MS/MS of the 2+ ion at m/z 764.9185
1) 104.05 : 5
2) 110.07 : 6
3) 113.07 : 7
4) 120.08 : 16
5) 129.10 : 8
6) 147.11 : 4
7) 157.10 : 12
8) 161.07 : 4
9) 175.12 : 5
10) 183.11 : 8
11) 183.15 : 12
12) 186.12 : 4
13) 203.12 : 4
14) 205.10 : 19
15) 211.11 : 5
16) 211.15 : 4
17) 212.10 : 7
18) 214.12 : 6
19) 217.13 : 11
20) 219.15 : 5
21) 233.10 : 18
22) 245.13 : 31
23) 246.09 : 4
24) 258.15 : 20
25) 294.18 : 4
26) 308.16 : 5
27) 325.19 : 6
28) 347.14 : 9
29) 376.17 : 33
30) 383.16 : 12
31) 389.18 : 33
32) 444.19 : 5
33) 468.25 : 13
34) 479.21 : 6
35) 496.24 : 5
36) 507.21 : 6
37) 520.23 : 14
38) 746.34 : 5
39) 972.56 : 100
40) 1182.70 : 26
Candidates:
  TMNPLPFLQALQR, probability 90%
Elemental formula: C69H113N19O18S | Cleavages seen: 5 of 12 | From protein: Acetoin utilization protein AcuB (acuB, P39066) | Location: 187-199 | Organism: Bacillus subtilis
Assigned peaks: 972.56 = y8, 1182.70 = y10, 205.10 = a2, 233.10 = b2, 120.08 = immonium F, 347.14 = b3, 325.19 = int NPL, 175.12 = y1, 444.19 = b4, 104.05 = immonium M

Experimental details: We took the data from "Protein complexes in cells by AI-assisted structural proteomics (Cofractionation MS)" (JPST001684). The sample comes from Bacillus subtilis subsp. subtilis str. 168. Proteins were digested with trypsin. The experiment used Q Exactive as its mass spectrometer.